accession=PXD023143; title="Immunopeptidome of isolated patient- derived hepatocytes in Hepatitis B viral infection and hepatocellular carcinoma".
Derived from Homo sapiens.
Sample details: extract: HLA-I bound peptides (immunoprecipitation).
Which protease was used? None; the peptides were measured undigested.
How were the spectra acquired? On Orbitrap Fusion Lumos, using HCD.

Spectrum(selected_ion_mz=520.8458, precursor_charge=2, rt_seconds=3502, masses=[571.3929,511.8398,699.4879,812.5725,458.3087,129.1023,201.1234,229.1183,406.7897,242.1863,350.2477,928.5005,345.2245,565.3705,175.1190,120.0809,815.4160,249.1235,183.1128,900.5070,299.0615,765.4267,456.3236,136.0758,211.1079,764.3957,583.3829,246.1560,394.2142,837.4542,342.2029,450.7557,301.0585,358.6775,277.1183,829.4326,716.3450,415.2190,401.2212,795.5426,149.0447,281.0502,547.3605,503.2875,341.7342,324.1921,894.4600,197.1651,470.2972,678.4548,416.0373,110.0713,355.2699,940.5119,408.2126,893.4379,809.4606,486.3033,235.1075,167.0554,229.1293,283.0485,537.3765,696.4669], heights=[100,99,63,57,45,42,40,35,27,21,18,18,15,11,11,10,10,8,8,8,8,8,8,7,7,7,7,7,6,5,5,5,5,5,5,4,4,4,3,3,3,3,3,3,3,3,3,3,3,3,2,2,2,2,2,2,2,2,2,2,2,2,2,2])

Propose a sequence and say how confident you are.
EVLKLLVAR
Confidence: 99%

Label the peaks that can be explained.
y1 175.1190; y2 246.1560; y3 345.2245; y4 458.3087; y5 571.3929; y6 699.4879; y6^2 350.2477; y7 812.5725; y7^2 406.7897; y8^2 456.3236; b2 229.1183; b3 342.2029; b4 470.2972; b5 583.3829; b6 696.4669; y2-17 229.1293; y6-17^2 341.7342; b2-18 211.1079; b3-18 324.1921; b5-18 565.3705; b6-18 678.4548; a2 201.1234; precursor-18^2 511.8398; int LK 242.1863; int LKL 355.2699

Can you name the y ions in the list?
y1, y2, y3, y4, y5, y6, y7 and y8.

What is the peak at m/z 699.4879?
The peak at m/z 699.4879 is the ion y6, which here means the last 6 residues (KLLVAR), charge 1+.